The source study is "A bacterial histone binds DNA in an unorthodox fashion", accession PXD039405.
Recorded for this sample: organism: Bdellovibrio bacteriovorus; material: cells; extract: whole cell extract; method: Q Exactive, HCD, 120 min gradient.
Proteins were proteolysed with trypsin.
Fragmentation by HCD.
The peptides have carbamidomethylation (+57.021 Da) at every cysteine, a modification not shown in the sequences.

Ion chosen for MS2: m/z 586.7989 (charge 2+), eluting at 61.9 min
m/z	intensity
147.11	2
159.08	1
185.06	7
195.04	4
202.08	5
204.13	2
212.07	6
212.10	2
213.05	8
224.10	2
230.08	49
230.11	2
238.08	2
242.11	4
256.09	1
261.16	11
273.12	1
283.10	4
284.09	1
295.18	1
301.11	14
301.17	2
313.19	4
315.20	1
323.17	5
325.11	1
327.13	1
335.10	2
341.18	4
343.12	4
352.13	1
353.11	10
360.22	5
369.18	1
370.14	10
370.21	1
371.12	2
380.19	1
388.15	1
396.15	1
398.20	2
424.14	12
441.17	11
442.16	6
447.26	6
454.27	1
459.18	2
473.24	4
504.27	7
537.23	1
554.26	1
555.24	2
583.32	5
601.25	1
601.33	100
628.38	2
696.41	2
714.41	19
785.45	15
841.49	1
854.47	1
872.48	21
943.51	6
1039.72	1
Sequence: DNASALPGSVGGK
Probability correct: 0.99
Mass error: -0.1 ppm
Matched intensity: 81%
Bond coverage: 11 of 12
Source protein: UVB-resistance protein (B9G79_06835, A0A1Z3N779)
Protein positions: 494-506
Taxon: Bdellovibrio bacteriovorus
Precursor neutral mass: 1171.583 Da
Peak identities:
147.11 y1
159.08 int(AS)
202.08 a2
204.13 y2
212.07 b2-H2O
212.10 int(ASA-H2O)
213.05 b2-NH3
224.10 int(PGS-H2O)
230.08 b2
230.11 int(ASA)
242.11 int(PGS)
261.16 y3
273.12 a3
283.10 b3-H2O
284.09 b3-NH3
301.11 b3
301.17 y7 2+
341.18 int(PGSV)
360.22 y4
370.14 b4-H2O
371.12 b4-NH3
388.15 b4
398.20 int(PGSVG)
441.17 b5-H2O
447.26 y5
459.18 b5
504.27 y6
554.26 b6-H2O
555.24 b6-NH3
583.32 y7-H2O
601.33 y7
696.41 y8-H2O
714.41 y8
785.45 y9
854.47 y10-H2O
872.48 y10
943.51 y11